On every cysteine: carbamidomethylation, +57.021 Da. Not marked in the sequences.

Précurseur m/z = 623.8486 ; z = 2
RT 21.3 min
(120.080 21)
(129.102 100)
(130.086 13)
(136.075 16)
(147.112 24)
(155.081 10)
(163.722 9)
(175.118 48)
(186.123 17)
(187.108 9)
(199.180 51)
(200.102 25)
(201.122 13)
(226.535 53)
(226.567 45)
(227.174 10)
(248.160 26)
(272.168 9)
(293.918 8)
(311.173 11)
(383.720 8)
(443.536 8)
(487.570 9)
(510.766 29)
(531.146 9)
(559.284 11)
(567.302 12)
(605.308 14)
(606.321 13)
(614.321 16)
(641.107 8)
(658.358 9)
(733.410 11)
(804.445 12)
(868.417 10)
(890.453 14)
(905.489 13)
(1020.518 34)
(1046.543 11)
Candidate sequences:
* LLDTAKEIDTK 0.99
Modifications: none | Chemical formula: C54H95N13O20 | Matched intensity: 45% | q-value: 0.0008 | Neutral mass: 1245.683 Da
Ions assigned: {"147.112": "y1+", "248.160": "y2+", "605.308": "y5+", "733.410": "y6+", "804.445": "y7+", "905.489": "y8+", "1020.518": "y9+", "510.766": "y9++", "567.302": "y10++", "227.174": "b2+", "129.102": "y1-H2O+", "130.086": "y1-NH3+", "199.180": "a2+"}

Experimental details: The sample: material: tomb wall material. Digestion of the proteins employed trypsin. MS/MS acquired on Orbitrap Exploris 480.